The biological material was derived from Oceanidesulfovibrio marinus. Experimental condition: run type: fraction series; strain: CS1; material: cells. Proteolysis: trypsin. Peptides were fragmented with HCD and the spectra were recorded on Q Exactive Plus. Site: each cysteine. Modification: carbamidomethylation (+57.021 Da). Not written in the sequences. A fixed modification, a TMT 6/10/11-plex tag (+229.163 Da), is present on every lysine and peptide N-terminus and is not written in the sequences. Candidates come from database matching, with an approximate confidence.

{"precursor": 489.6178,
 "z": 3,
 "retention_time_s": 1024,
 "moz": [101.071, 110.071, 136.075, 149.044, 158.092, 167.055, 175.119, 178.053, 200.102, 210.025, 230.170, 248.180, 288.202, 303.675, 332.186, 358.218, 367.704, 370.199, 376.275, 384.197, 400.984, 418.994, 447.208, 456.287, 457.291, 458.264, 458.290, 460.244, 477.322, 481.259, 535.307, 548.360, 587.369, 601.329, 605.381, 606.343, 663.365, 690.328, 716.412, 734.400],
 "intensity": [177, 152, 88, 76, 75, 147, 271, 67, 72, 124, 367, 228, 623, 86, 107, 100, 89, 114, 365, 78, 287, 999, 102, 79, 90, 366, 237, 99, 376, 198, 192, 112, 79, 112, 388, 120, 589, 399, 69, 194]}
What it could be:
#1 YAAAGAQGATK (confident, 99%)
Elemental formula: C59[13C]8H109N15[15N]2O19; Calculated monoisotopic mass: 1465.8295 Da; Explained intensity: 39%; Cleavages seen: 8 of 10; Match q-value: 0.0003; Protein match: ABC transporter substrate-binding protein (DQK91_13695, A0A6P1ZF97); Precursor neutral mass: 1465.832 Da
Assignments: 663.365 (b5), 605.381 (y4), 477.322 (y2), 230.170 (cleaved tag), 376.275 (y1), 734.400 (b6), 535.307 (b3), 101.071 (immonium Q), 606.343 (b4), 548.360 (y3), 358.218 (y5-H2O^2), 136.075 (immonium Y), 587.369 (y4-H2O), 200.102 (int. AAG), 716.412 (y5-NH3)